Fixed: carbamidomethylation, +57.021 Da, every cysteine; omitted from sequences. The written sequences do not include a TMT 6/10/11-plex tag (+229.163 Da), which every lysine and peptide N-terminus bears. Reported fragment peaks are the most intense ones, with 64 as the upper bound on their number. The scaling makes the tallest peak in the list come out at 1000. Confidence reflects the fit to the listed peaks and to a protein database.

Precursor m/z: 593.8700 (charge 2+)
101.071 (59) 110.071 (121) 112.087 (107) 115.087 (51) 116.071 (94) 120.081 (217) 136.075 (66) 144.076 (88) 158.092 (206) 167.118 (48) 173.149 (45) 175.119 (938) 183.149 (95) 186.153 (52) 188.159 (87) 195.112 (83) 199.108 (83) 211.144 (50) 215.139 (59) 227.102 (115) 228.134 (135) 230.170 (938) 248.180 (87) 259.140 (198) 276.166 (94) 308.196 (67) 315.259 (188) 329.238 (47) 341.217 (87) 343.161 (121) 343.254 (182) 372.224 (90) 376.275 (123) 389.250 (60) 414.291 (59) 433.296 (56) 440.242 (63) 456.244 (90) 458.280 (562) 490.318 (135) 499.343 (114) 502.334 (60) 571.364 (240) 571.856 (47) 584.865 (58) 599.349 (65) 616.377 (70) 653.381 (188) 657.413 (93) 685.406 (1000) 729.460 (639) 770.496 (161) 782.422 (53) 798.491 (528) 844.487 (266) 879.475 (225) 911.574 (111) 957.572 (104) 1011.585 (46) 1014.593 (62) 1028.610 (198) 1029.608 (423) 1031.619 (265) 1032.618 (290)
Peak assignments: 112.09 imm R-NH3 | 158.09 y1-NH3 | 175.12 y1 | 215.14 int(LT) | 228.13 int(LN) | 230.17 tag ion | 259.14 y2-NH3 | 276.17 y2 | 315.26 a1 | 341.22 int(LNL) | 343.16 int(DLN) | 343.25 b1 | 372.22 y3-NH3 | 389.25 y3 | 456.24 int(DLNL) | 458.28 b2 | 502.33 y4 | 571.36 b3 | 584.87 prec-H2O²⁺ | 599.35 y5-NH3 | 616.38 y5 | 657.41 a4 | 685.41 b4 | 729.46 y6 | 770.50 a5 | 798.49 b5 | 844.49 y7 | 911.57 b6
Candidate: IDLNLLTR
Confidence: very high, 99%
Calculated mass: 1185.7284 Da | Mass error: -2.5 ppm | Intensity explained: 65% | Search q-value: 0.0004 | Protein match: AF4/FMR2 family member 4 (Aff4, Q9ESC8) | Position in protein: 713-720 | Species: Mus musculus | Order not fixed by the main ion series: none

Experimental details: The sample comes from Mus musculus. Peptides were generated by digestion with trypsin. Spectra were recorded on Q Exactive using HCD fragmentation.